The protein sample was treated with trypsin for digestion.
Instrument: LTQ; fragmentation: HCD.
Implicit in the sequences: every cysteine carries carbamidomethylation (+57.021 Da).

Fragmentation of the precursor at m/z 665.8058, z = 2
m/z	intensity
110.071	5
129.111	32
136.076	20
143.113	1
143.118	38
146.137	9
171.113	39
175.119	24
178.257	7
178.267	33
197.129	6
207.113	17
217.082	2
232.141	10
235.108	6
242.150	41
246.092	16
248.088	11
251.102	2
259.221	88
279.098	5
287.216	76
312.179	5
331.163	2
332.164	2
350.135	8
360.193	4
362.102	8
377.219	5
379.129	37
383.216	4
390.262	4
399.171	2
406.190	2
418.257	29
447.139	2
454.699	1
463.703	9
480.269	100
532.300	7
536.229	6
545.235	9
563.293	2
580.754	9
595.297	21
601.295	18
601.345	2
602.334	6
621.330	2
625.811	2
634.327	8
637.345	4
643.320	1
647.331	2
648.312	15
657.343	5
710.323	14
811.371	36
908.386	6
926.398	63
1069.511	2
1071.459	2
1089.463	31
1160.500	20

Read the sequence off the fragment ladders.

The uncharged mass of the precursor at m/z 665.8058 (2+) is 1329.597 Da.

y ions read from the C-terminal end; the starting point is water plus a proton (19.018):
y1 175.119: +156.101 = R
y2 312.179: +137.060 = H
y3 383.216: +71.037 = A
y4 480.269: +97.053 = P
y5 595.297: +115.028 = D
y6 710.323: +115.026 = D
y7 811.371: +101.048 = T
y8 926.398: +115.027 = D
y9 1089.463: +163.065 = Y
y10 1160.500: +71.037 = A
From: last y ion; to: whole peptide (MH+); difference: 170.10 = a gap (could be A + V, or G + L/I, in either order)

The b series is read from the N-terminus and starts from a proton (1.007):
b2 171.113: +170.106 = a gap (could be A + V, or G + L/I, in either order)
b3 242.150: +71.037 = A

Sequence with mass gaps: <gap 170.106>AYDTDDPAHR.

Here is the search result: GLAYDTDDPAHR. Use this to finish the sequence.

Gap 170.106 -> GL (170.106)
The peptide's calculated mass is 1329.595 Da.

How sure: very high, 99%
Peak assignments:
H immonium	110.07
Y immonium	136.08
a2+	143.12
b2+	171.11
y1+	175.12
internal AY-CO	207.11
internal DT	217.08
internal AY	235.11
b3+	242.15
internal YD-CO	251.10
internal YD	279.10
y2+	312.18
internal AYD	350.14
y3+	383.22
y7++	406.19
internal DTDD	447.14
y8-H2O++	454.70
y8++	463.70
y4+	480.27
y9-H2O++	536.23
y9++	545.24
y10++	580.75
y5+	595.30
y6+	710.32
y7+	811.37
y8-H2O+	908.39
y8+	926.40
y9-H2O+	1071.46
y9+	1089.46
y10+	1160.50